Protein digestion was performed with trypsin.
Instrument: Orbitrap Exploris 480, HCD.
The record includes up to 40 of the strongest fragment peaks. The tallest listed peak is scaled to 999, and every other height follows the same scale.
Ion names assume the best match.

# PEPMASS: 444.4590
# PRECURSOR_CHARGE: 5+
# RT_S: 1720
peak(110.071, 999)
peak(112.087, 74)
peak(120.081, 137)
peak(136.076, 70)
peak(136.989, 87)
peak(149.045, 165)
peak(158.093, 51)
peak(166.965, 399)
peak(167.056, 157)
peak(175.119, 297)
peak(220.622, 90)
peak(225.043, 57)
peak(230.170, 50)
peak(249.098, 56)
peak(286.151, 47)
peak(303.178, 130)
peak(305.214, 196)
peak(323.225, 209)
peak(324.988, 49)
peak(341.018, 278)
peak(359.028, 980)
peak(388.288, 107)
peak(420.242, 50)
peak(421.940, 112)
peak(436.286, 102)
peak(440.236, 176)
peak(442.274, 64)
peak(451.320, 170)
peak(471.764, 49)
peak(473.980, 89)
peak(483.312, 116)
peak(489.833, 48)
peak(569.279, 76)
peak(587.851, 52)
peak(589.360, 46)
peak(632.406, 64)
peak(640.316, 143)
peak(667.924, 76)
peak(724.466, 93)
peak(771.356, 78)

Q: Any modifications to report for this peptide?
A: Yes. Modification entry: a TMTpro tag on the N-terminus and a TMTpro tag on K2.

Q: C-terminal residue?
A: The residue is arginine (R).

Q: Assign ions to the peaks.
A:
- y1 +R, 175.119
- y2 +Q, 303.178
- y3 +H, 440.236
- y3^2, 220.622
- y4 +E, 569.279
- y5 +A, 640.316
- y6 +M, 771.356
- b5^2, 632.406
- b5^3, 421.940
- b6^2 +A, 667.924
- b7^2 +L, 724.466
- b7^3, 483.312
- y1-17, 158.093
- y2-17, 286.151
- Imm-H, 110.071
- Imm-R-17, 112.087
- cleaved tag, 305.214

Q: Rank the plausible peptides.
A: (+304.21)-RK(+304.21)QLEALMAEHQR
ID confidence: secure, 99%

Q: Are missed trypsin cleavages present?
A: 2 found, after R1 and K2.

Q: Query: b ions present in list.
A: b5, b6 and b7.